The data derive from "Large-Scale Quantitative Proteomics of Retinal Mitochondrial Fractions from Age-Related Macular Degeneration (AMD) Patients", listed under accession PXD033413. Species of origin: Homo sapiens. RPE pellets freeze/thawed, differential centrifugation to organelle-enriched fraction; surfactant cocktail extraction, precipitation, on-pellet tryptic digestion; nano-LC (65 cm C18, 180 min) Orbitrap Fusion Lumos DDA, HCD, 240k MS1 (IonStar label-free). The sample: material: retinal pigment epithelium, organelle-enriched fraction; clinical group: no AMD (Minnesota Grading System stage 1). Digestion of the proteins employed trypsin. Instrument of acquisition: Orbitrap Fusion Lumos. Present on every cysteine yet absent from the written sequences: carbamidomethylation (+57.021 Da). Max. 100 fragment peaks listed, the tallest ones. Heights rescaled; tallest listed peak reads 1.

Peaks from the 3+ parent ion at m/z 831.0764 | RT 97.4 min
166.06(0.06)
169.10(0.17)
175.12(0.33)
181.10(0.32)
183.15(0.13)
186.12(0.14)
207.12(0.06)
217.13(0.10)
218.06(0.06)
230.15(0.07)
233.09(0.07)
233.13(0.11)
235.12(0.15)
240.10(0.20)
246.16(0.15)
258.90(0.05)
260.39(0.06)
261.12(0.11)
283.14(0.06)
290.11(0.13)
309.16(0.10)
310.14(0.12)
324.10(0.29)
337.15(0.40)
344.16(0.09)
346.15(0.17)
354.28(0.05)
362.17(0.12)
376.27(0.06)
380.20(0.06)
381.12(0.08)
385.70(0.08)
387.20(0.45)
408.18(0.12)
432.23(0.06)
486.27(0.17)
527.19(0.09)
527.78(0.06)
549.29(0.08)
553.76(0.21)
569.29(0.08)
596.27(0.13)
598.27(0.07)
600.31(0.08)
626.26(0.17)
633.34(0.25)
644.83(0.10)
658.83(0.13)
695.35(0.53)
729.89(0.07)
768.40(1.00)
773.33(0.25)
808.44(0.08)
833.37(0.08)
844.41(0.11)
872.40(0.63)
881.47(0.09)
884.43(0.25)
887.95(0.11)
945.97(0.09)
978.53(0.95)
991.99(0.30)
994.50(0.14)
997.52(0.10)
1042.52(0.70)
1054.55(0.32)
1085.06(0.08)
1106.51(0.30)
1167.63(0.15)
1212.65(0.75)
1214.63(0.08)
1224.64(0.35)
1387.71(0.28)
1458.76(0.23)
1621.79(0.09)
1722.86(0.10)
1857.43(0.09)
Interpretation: [-17.0265]-QQPAPPDCGVFVPHPLPAPAGEAR
Probability correct: 0.99
PTMs: cyclisation to pyroglutamate on the N-terminus | Formula: C112H167N31O32S | Monoisotopic mass: 2490.2114 Da | Precursor mass error: -1.6 ppm | Explained intensity: 39% | Cleavages seen: 12 of 23 | Protein's organism: Homo sapiens | Observed mass: 2490.207 Da | Residues whose order the peaks leave open: Q1-Q2, P5-D7, C8-V10, F11-V12, P13-H14, P17-A18, P19-E22
Annotation: 175.12 is y1; 240.10 is b2; 246.16 is y2; 309.16 is a3; 310.14 is internal-PPD; 337.15 is b3; 408.18 is b4; 527.19 is internal-PPDCG; 549.29 is y11-H2O++; 600.31 is y6; 626.26 is internal-PPDCGV; 729.89 is y14++; 768.40 is y8; 881.47 is y9; 887.95 is y17++; 978.53 is y10; 1042.52 is y20++; 1212.65 is y12; 1458.76 is y14
Further peaks fit a co-eluting peptide: YCGKPYTYAYGLGLNHFVPDR/3 at m/z 831.07, with 324.10 is b2; 381.12 is b3; 387.20 is y3; 486.27 is y4; 633.34 is y5; 884.43 is y7; 997.52 is y8; 1054.55 is y9; 1224.64 is y11; 1387.71 is y12; 1722.86 is y15